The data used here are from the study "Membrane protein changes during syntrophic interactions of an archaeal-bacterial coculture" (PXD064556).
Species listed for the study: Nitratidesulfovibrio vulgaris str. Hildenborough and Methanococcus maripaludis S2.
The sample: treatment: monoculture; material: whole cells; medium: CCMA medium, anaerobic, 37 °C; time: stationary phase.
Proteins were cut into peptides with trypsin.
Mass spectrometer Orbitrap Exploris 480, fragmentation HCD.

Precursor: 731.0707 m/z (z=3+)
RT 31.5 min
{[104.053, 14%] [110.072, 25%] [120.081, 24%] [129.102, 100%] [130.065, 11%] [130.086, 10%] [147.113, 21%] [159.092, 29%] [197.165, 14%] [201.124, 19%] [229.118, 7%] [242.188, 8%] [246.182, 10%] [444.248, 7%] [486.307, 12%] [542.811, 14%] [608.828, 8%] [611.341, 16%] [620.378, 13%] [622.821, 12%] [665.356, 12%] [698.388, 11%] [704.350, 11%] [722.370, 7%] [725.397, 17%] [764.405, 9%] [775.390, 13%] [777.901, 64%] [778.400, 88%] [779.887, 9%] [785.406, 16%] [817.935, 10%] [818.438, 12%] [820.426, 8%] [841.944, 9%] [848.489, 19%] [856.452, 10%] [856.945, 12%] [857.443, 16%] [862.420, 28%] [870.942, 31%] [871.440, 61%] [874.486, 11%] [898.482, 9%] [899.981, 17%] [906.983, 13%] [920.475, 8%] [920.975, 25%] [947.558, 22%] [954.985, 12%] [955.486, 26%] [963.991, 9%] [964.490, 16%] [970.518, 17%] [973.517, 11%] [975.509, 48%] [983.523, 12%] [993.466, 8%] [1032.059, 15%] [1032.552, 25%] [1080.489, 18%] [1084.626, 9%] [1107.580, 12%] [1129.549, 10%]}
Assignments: 147.113 [y1 +K] | 246.182 [y2 +V] | 620.378 [y5 +INF] | 848.489 [y7 +ID] | 947.558 [y8 +V] | 1084.626 [y9 +H] | 542.811 [y9++] | 611.341 [y10++ +H] | 817.935 [y14++] | 874.486 [y15++ +I] | 975.509 [y17++ +SD] | 1032.059 [y18++ +I] | 242.188 [b2 +KI] | 444.248 [b4 +SD] | 970.518 [b9] | 1107.580 [b10 +H] | 622.821 [b11++ +H] | 899.981 [b16++] | 973.517 [b17++ +F] | 129.102 [y1-H2O] | 130.086 [y1-NH3] | 777.901 [b14-NH3++] | 964.490 [b17-H2O++] | 725.397 [p-NH3+++] | 110.072 [imm. H] | 120.081 [imm. F] | 778.400 [b14-NH3++ M+1] | 818.438 [y14++ M+1] | 1032.552 [y18++ M+1]
Best match: KISDILNADHHVIDINFVK
Reliability: 0.99
Mods: none; Chemical formula: C99H159N27O29; Monoisotopic mass: 2190.1797 Da; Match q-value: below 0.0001; Observed mass: 2190.190 Da; Residues the ladder does not order: S3-D4, L6-D9, I13-D14, I15-N16
Apparently also in the isolation window: GSSGSTRPLRTEVPEWVSMSAEDIEAK/4 at m/z 730.61, with 704.350 [y6] | 775.390 [y7] | 862.420 [y8] | 1080.489 [y10]